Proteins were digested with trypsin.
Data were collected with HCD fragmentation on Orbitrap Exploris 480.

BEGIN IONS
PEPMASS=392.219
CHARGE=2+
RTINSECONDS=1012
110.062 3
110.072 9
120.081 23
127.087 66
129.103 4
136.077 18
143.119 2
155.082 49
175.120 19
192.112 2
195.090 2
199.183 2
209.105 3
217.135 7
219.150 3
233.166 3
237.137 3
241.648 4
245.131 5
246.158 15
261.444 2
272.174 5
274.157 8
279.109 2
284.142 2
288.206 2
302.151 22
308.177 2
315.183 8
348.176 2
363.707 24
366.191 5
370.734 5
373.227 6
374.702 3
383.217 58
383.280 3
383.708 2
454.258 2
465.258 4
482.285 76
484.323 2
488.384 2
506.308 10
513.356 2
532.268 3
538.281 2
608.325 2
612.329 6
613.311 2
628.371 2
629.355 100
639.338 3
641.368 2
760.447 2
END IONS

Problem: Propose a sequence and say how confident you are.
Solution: {"GPFVHAR": "99%"}

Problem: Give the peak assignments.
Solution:
ion	m/z
y1	175.120
y2	246.158
y3	383.217
y4	482.285
y4²⁺	241.648
y5	629.355
y5²⁺	315.183
y6²⁺	363.707
b2	155.082
b3	302.151
b5	538.281
y3-NH3	366.191
y4-NH3	465.258
y5-NH3	612.329
b3-H2O	284.142
a2	127.087
a3	274.157
p-NH3²⁺	383.708
internal HA	209.105
internal PF-CO	217.135
internal VH	237.137
internal PF	245.131
Imm-H	110.072
Imm-F	120.081

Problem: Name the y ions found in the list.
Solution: y1, y2, y3, y4, y5 and y6.

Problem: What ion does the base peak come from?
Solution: The identity of the m/z 629.355 peak is y5: the last 5 residues (FVHAR), charge 1+.

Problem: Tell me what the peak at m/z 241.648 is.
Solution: m/z 241.648: y4²⁺, the last 4 residues (VHAR), charge 2+.

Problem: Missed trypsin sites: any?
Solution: None.